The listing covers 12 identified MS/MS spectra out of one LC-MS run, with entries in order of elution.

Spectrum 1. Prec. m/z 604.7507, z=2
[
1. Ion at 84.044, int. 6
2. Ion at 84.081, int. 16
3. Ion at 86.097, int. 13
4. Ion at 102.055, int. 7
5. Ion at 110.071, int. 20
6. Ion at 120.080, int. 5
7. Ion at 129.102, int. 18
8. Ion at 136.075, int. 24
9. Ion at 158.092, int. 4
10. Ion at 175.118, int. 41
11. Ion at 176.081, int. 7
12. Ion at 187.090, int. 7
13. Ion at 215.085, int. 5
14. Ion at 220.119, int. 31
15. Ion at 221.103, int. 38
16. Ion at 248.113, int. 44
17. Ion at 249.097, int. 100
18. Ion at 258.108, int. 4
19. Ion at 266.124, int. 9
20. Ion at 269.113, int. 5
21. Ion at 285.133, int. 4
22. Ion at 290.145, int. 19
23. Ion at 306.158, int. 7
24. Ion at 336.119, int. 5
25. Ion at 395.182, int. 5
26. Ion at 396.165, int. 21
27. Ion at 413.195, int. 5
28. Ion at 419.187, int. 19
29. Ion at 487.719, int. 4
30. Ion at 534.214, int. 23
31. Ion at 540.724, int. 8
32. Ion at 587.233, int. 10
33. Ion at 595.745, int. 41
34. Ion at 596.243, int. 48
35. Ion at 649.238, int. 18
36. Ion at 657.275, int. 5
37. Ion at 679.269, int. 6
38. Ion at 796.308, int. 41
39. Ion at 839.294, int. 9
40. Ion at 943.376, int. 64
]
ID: QHFFDDEDR (prob. 0.99)
Molecular formula: C52H69N15O19
Calculated mass: 1207.4894 Da
Cleavages seen: 8 of 8
Measured neutral mass: 1207.487 Da
Order not shown by the fragments: none
Matched peaks: 84.044 imm E-H2O, 102.055 imm E, 110.071 imm H, 120.080 imm F, 158.092 y1-NH3, 175.118 y1, 248.113 b2-H2O, 249.097 b2-NH3, 266.124 b2, 285.133 internal HF, 290.145 y2, 395.182 b3-H2O, 396.165 b3-NH3, 413.195 b3, 419.187 y3, 534.214 y4, 540.724 y8(2+), 595.745 precursor-H2O(2+), 596.243 precursor-NH3(2+), 649.238 y5, 657.275 b5-H2O, 796.308 y6, 943.376 y7

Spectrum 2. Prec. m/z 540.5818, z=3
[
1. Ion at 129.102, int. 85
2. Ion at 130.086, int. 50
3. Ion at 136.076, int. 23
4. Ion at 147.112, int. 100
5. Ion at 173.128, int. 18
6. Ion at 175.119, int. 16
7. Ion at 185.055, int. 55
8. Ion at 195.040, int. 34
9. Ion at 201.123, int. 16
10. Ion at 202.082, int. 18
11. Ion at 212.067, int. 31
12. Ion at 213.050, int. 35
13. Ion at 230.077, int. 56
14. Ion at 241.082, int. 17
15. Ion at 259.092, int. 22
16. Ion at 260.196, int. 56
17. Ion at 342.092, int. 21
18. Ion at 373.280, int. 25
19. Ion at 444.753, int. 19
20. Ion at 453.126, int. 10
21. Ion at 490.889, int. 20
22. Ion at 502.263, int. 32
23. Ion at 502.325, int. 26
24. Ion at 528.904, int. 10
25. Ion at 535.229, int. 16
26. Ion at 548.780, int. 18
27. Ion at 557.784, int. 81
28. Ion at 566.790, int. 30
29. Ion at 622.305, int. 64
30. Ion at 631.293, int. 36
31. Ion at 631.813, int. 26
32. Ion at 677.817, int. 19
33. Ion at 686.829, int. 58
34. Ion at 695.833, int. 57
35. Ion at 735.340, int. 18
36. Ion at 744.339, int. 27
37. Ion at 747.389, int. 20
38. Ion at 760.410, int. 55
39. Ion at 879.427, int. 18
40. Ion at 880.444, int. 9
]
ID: DNEEEDKEEEIIK (prob. 0.99)
Molecular formula: C66H106N16O31
Calculated mass: 1618.7210 Da
Cleavages seen: 9 of 12
Measured neutral mass: 1618.724 Da
Order not shown by the fragments: D1-N2
Matched peaks: 129.102 y1-H2O, 130.086 y1-NH3, 147.112 y1, 202.082 a2, 212.067 b2-H2O, 213.050 b2-NH3, 230.077 b2, 241.082 internal EE-H2O, 259.092 internal EE, 260.196 y2, 342.092 b3-NH3, 373.280 y3, 444.753 y7(2+), 502.263 y8(2+), 502.325 y4, 557.784 y9-H2O(2+), 566.790 y9(2+), 622.305 y10-H2O(2+), 686.829 y11-H2O(2+), 695.833 y11(2+), 744.339 y12-NH3(2+), 760.410 y6

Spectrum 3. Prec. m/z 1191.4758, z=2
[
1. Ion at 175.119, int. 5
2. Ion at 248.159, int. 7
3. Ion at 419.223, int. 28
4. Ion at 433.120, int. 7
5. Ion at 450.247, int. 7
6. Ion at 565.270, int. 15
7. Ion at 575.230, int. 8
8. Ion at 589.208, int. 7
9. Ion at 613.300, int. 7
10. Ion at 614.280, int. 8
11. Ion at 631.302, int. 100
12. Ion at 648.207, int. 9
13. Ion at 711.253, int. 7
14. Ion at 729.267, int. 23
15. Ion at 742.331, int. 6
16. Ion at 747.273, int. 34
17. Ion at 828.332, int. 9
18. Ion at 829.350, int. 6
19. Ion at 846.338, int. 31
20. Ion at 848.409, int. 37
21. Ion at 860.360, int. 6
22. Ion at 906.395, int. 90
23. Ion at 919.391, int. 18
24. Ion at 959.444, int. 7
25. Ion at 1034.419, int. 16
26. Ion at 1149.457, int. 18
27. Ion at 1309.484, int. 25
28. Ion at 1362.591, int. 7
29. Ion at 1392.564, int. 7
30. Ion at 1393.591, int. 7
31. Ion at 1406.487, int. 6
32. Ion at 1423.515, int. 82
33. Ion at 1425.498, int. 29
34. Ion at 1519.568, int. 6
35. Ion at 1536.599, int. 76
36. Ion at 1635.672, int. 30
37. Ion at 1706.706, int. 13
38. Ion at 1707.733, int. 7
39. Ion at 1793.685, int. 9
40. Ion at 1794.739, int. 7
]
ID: GVDDSDSAVINC(+57.02)DDC(+57.02)QPDGNTK (prob. 0.99)
Molecular formula: C91H144N28O43S2
Calculated mass: 2380.9383 Da
Cleavages seen: 11 of 21
Measured neutral mass: 2380.937 Da
Order not shown by the fragments: G1-D6, C12-D13, C15-Q16, P17-D18, G19-N20, T21-K22
Matched peaks: 248.159 y2, 419.223 y4, 433.120 internal DDSD, 589.208 b6, 614.280 y6-NH3, 631.302 y6, 729.267 b8-H2O, 742.331 y7-NH3, 747.273 b8, 828.332 b9-H2O, 846.338 b9, 919.391 y8, 1034.419 y9, 1309.484 y11, 1406.487 y12-NH3, 1423.515 y12, 1519.568 y13-NH3, 1536.599 y13, 1635.672 y14, 1706.706 y15

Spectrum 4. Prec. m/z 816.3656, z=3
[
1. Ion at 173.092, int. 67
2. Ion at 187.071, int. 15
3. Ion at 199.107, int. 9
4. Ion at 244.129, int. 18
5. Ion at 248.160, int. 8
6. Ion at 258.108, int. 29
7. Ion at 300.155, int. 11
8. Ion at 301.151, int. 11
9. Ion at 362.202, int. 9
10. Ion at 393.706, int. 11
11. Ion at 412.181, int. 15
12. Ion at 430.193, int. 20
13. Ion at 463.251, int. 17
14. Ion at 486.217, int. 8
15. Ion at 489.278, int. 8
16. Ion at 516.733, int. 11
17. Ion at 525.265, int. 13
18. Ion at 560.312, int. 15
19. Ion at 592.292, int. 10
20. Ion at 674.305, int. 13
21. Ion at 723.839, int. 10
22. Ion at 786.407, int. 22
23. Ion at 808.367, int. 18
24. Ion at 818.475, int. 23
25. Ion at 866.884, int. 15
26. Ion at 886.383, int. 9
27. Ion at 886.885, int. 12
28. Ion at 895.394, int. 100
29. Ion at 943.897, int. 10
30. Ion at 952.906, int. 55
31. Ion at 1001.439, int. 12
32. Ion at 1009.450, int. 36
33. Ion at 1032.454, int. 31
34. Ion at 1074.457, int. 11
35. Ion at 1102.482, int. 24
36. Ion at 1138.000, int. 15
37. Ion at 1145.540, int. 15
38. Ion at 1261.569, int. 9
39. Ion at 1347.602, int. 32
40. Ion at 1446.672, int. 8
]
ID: TAAGELDGGNDVSDLHSSEETNTK (prob. 0.99)
Molecular formula: C97H155N29O45
Calculated mass: 2446.0732 Da
Cleavages seen: 17 of 23
Measured neutral mass: 2446.075 Da
Order not shown by the fragments: T1-A2, D7-G8, G9-N10, S13-D14, S18-E19, T23-K24
Matched peaks: 173.092 b2, 187.071 internal GE, 244.129 b3, 248.160 y2, 258.108 internal AGE, 300.155 internal GEL, 301.151 b4, 362.202 y3, 412.181 b5-H2O, 430.193 b5, 463.251 y4, 516.733 y9(2+), 525.265 b6-H2O, 592.292 y5, 674.305 y12(2+), 723.839 y13(2+), 808.367 y7, 866.884 y16(2+), 886.383 b10, 886.885 y17-NH3(2+), 895.394 y8, 943.897 y18-H2O(2+), 952.906 y18(2+), 1009.450 y19(2+), 1032.454 y9, 1102.482 y21(2+), 1138.000 y22(2+), 1145.540 y10, 1347.602 y12, 1446.672 y13

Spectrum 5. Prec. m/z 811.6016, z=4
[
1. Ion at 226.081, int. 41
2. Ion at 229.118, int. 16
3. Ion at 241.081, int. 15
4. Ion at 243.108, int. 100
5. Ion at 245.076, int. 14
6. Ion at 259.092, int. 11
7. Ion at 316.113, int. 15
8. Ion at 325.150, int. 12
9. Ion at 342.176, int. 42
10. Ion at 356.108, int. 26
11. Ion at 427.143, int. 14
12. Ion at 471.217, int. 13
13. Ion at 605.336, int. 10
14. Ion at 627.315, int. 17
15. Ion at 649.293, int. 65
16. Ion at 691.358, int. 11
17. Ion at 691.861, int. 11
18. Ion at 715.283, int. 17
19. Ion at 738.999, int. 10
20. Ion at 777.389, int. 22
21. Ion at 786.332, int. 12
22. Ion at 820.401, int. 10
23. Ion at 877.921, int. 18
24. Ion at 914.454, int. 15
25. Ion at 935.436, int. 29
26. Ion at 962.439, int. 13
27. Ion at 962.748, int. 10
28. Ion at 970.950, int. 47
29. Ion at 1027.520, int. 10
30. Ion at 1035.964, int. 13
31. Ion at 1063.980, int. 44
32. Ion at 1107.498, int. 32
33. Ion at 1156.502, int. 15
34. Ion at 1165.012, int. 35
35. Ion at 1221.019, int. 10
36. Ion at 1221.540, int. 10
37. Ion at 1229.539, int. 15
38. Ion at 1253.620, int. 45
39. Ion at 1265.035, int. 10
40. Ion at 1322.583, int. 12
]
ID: NQVEEDAEDSGEADDEEKPEIHKPGQNSF (prob. 0.99)
Molecular formula: C133H199N37O58
Calculated mass: 3242.3760 Da
Cleavages seen: 19 of 28
Measured neutral mass: 3242.377 Da
Order not shown by the fragments: N1-Q2, G11-E12, P19-E20, P24-F29
Matched peaks: 226.081 b2-NH3, 229.118 internal VE, 241.081 internal EE-H2O, 243.108 b2, 245.076 internal ED, 259.092 internal EE, 316.113 internal EDA, 325.150 b3-NH3, 342.176 b3, 471.217 b4, 605.336 internal PEIHK, 627.315 y11(2+), 649.293 y6, 691.358 y12(2+), 691.861 y12(2+) iso1, 715.283 b6, 777.389 y7, 786.332 b7, 820.401 y14(2+), 877.921 y15(2+), 914.454 y8, 935.436 y16(2+), 962.439 y17-NH3(2+), 970.950 y17(2+), 1027.520 y9, 1063.980 y19(2+), 1107.498 y20(2+), 1156.502 y21-NH3(2+), 1165.012 y21(2+), 1221.019 y22-NH3(2+), 1229.539 y22(2+), 1253.620 y11, 1265.035 y23(2+), 1322.583 y24(2+)

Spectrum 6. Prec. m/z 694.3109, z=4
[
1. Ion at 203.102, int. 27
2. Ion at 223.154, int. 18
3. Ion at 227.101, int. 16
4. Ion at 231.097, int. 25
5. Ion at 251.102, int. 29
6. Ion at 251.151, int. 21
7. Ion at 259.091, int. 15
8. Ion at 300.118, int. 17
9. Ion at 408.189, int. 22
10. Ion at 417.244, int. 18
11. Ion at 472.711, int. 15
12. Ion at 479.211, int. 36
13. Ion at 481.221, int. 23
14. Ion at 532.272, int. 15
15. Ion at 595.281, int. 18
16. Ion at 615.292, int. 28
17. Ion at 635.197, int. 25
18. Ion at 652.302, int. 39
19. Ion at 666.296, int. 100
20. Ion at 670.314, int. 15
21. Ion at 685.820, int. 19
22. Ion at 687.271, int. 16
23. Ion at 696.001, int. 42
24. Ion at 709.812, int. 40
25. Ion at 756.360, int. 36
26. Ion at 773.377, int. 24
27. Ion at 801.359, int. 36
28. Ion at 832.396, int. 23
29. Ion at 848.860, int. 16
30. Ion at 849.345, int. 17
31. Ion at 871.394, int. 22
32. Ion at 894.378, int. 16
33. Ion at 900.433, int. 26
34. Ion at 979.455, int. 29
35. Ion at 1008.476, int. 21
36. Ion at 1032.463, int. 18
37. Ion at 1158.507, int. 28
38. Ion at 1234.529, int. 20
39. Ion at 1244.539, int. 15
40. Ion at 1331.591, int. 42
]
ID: HITENGPTEVDYSPSDMQDSSLSHK (prob. 0.90)
Molecular formula: C115H176N32O46S
Calculated mass: 2773.2137 Da
Cleavages seen: 10 of 24
Measured neutral mass: 2773.214 Da
Order not shown by the fragments: H1-I2, T3-N5, P7-E9, D11-Y12, S15-D16, M17-Q18, D19-K25
Matched peaks: 203.102 internal TE-CO, 223.154 a2, 231.097 internal TE, 251.102 internal YS, 251.151 b2, 300.118 internal PSD, 481.221 b9-H2O(2+), 595.281 b5, 652.302 b6, 666.296 y12(2+), 709.812 y13(2+), 756.360 y7-NH3, 773.377 y7, 832.396 b8-H2O, 848.860 y15(2+), 979.455 b9, 1032.463 y9, 1234.529 y11, 1331.591 y12

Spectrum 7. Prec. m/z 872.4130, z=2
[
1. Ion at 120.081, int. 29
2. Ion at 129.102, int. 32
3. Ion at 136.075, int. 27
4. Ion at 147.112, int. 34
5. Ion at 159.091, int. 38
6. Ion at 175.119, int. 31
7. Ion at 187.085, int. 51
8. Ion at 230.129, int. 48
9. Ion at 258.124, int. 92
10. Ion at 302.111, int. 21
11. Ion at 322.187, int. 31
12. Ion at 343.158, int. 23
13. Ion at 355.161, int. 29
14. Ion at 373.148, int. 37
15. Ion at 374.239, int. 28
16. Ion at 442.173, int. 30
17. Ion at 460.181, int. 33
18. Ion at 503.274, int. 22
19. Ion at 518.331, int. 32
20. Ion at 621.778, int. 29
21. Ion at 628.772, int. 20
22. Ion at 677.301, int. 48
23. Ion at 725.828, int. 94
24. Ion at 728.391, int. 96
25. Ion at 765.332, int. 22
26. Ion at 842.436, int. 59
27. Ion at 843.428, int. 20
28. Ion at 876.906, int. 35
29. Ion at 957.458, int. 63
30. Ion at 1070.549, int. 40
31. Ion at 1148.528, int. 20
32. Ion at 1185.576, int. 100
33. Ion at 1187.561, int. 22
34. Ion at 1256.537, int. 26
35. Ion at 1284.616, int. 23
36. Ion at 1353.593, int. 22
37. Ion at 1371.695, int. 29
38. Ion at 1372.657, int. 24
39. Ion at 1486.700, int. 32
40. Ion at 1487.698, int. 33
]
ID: AWDSVDLDNPQENIK (prob. 0.99)
Molecular formula: C75H114N20O28
Calculated mass: 1742.8111 Da
Cleavages seen: 11 of 14
Measured neutral mass: 1742.811 Da
Order not shown by the fragments: A1-W2, P10-Q11, N13-I14
Matched peaks: 129.102 y1-H2O, 147.112 y1, 159.091 imm W, 230.129 a2, 258.124 b2, 302.111 internal WD, 343.158 internal LDN, 355.161 internal PQE, 373.148 b3, 374.239 y3, 442.173 b4-H2O, 460.181 b4, 503.274 y4, 728.391 y6, 842.436 y7, 957.458 y8, 1070.549 y9, 1185.576 y10, 1371.695 y12, 1486.700 y13, 1487.698 y13 iso1

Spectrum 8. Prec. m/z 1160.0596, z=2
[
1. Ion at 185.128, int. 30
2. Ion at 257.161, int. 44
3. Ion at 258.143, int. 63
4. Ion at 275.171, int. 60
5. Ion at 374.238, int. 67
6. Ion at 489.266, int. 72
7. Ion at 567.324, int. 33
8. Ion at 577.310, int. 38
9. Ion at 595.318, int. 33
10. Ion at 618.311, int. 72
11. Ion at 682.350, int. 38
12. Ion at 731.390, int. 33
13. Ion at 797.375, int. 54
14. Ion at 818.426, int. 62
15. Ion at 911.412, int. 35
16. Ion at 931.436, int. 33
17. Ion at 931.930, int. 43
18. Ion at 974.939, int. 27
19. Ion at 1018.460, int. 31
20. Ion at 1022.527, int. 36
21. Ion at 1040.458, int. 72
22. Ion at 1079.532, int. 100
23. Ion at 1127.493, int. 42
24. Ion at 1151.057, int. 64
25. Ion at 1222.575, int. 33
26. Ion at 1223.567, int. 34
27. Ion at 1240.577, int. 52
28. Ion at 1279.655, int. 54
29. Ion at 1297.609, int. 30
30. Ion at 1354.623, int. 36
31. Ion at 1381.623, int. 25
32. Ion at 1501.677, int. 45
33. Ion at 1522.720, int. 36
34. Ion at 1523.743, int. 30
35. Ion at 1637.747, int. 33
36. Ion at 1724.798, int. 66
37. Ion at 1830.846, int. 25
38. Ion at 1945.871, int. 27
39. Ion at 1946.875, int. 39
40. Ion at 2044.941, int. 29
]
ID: ALVSSHSDNESLGGFSIEDVQK (prob. 0.99)
Molecular formula: C98H155N27O38
Calculated mass: 2318.1026 Da
Cleavages seen: 19 of 21
Measured neutral mass: 2318.105 Da
Order not shown by the fragments: A1-L2, Q21-K22
Matched peaks: 185.128 b2, 257.161 y2-H2O, 258.143 y2-NH3, 275.171 y2, 374.238 y3, 489.266 y4, 567.324 a6, 577.310 b6-H2O, 595.318 b6, 618.311 y5, 682.350 b7, 731.390 y6, 797.375 b8, 818.426 y7, 911.412 b9, 931.436 y17(2+), 931.930 y17(2+) iso1, 974.939 y18(2+), 1018.460 y19(2+), 1040.458 b10, 1079.532 y10, 1127.493 b11, 1151.057 precursor-H2O(2+), 1222.575 b12-H2O, 1240.577 b12, 1279.655 y12, 1297.609 b13, 1354.623 b14, 1501.677 b15, 1522.720 y14, 1637.747 y15, 1724.798 y16, 1830.846 b18, 1945.871 b19, 1946.875 b19 iso1, 2044.941 b20

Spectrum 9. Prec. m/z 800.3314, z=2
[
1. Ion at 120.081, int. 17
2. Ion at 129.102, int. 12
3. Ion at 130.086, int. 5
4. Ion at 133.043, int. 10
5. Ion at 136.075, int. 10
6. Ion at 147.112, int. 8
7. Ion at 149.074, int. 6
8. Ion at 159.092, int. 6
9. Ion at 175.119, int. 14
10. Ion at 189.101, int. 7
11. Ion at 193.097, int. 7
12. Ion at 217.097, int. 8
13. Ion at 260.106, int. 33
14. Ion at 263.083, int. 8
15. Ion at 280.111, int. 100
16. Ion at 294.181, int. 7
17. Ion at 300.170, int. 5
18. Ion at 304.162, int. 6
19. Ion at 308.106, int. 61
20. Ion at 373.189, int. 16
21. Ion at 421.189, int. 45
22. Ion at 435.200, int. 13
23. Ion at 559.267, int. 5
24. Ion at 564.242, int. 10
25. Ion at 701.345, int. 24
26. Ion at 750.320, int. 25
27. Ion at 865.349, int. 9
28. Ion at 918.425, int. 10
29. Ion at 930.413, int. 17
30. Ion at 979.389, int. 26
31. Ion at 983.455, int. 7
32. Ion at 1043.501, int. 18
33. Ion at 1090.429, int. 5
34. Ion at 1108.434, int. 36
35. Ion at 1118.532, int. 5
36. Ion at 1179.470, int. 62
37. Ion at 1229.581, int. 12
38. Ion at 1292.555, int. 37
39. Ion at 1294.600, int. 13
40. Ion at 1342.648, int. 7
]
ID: C(+57.02)FLAENDWEMER (prob. 0.99)
Molecular formula: C68H98N18O23S2
Calculated mass: 1598.6494 Da
Cleavages seen: 10 of 11
Measured neutral mass: 1598.648 Da
Order not shown by the fragments: C1-F2
Matched peaks: 120.081 imm F, 133.043 a1, 159.092 imm W, 175.119 y1, 280.111 a2, 304.162 y2, 308.106 b2, 421.189 b3, 435.200 y3, 564.242 y4, 750.320 y5, 865.349 y6, 979.389 y7, 1090.429 y8-H2O, 1108.434 y8, 1179.470 y9, 1292.555 y10

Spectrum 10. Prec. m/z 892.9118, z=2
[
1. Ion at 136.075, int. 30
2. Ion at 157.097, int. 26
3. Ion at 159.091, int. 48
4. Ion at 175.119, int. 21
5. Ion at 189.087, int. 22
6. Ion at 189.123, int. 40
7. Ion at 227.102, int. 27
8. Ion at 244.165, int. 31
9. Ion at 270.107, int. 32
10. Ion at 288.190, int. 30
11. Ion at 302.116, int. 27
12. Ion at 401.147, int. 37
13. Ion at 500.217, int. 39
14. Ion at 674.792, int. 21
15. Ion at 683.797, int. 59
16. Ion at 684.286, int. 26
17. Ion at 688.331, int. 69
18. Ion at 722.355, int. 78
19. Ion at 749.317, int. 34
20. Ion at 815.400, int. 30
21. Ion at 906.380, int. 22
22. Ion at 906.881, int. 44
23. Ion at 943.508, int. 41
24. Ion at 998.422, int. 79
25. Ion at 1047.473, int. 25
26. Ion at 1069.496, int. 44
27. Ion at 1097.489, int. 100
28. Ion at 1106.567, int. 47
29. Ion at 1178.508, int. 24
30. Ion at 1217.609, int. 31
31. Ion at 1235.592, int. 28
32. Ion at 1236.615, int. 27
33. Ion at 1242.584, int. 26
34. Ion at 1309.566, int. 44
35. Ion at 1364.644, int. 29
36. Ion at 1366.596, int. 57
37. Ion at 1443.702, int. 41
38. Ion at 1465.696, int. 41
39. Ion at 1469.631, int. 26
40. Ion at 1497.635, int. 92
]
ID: TSMTEEYRVPDGMVGL (prob. 0.99)
Molecular formula: C75H121N19O27S2
Calculated mass: 1783.8121 Da
Cleavages seen: 12 of 15
Measured neutral mass: 1783.809 Da
Order not shown by the fragments: T1-S2, P10-D11, G15-L16
Matched peaks: 136.075 imm Y, 157.097 internal VG, 189.087 b2, 189.123 y2, 270.107 internal PDG, 288.190 y3, 302.116 b3-H2O, 401.147 internal PDGM, 500.217 internal PDGMV, 674.792 b12-H2O(2+), 683.797 b12(2+), 688.331 y7, 749.317 b13(2+), 943.508 y9, 998.422 b8, 1069.496 a9, 1097.489 b9, 1106.567 y10, 1235.592 y11, 1309.566 b11, 1364.644 y12, 1366.596 b12, 1465.696 y13, 1469.631 a13, 1497.635 b13

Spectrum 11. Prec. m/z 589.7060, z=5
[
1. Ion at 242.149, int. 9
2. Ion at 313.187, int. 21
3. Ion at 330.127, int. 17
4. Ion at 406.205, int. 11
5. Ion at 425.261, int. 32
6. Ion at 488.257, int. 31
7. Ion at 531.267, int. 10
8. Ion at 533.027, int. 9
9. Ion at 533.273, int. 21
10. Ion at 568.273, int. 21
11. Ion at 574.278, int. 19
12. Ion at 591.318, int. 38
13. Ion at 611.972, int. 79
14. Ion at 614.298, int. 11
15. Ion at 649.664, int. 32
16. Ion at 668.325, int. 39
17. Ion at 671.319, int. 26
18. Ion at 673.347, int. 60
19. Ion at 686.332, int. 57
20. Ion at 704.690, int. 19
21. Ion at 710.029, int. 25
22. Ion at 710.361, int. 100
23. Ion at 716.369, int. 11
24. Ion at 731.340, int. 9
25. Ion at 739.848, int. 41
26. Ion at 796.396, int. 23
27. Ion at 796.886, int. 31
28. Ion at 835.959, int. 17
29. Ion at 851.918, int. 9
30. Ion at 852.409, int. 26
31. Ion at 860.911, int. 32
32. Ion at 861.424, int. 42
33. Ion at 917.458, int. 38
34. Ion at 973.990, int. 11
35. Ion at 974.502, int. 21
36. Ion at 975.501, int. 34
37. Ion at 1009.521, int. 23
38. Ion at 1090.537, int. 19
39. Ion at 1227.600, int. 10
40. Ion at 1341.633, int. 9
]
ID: LGSVEEAIQALIELHNHDLGENHHLR (prob. 0.90)
Molecular formula: C127H202N40O41
Calculated mass: 2943.4951 Da
Cleavages seen: 12 of 25
Measured neutral mass: 2943.494 Da
Order not shown by the fragments: L1-A7, I8-Q9, L19-H23, H24-R26
Matched peaks: 242.149 internal IQ, 313.187 internal AIQ, 330.127 internal EEA, 425.261 y3, 488.257 y8(2+), 531.267 y13(3+), 574.278 y14(3+), 611.972 y15(3+), 614.298 y10(2+), 649.664 y16(3+), 668.325 b7-H2O, 671.319 y11(2+), 673.347 y17(3+), 686.332 b7, 731.340 y12-NH3(2+), 739.848 y12(2+), 796.396 y13(2+), 851.918 y14-H2O(2+), 852.409 y14-NH3(2+), 860.911 y14(2+), 917.458 y15(2+), 973.990 y16(2+), 975.501 y8, 1009.521 y17(2+), 1090.537 y9, 1227.600 y10, 1341.633 y11

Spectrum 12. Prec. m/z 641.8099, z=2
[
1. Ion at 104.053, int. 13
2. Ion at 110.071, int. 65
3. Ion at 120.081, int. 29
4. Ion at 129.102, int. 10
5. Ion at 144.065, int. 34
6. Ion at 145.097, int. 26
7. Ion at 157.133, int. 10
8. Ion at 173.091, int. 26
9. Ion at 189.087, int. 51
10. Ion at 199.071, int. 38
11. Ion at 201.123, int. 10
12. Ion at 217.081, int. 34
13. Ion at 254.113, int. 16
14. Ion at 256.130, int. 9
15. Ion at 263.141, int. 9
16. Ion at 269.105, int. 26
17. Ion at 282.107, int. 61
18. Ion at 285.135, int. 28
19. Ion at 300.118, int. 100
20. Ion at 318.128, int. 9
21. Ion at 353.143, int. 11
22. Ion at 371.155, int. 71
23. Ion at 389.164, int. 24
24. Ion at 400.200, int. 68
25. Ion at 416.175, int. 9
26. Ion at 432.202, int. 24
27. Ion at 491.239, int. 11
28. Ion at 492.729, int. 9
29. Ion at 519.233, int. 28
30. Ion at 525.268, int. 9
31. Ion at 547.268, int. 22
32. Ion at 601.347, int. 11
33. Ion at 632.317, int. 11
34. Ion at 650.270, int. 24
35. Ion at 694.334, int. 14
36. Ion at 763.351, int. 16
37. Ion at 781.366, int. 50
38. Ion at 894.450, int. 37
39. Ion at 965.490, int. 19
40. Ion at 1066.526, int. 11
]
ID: DTTALSFFHML (prob. 0.99)
Molecular formula: C59H87N13O17S
Calculated mass: 1281.6064 Da
Cleavages seen: 8 of 10
Measured neutral mass: 1281.605 Da
Order not shown by the fragments: D1-T2, M10-L11
Matched peaks: 104.053 imm M, 110.071 imm H, 120.081 imm F, 145.097 internal TA-CO, 173.091 internal TA, 189.087 a2, 199.071 b2-H2O, 201.123 internal LS, 217.081 b2, 263.141 y2, 269.105 internal HM, 285.135 internal FH, 300.118 b3-H2O, 318.128 b3, 371.155 b4-H2O, 389.164 b4, 400.200 y3, 416.175 internal FHM, 432.202 internal FFH, 519.233 internal SFFH, 547.268 y4, 694.334 y5, 763.351 y6-H2O, 781.366 y6, 894.450 y7, 965.490 y8, 1066.526 y9

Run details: The sample material stems from Homo sapiens. Sample conditions: strain: K562; treatment: none (nuclear proteome); extract: nuclear extract, FASP digest; method: label-free, SAX fractionation; fraction: SAX pH 3. Frag. method: HCD.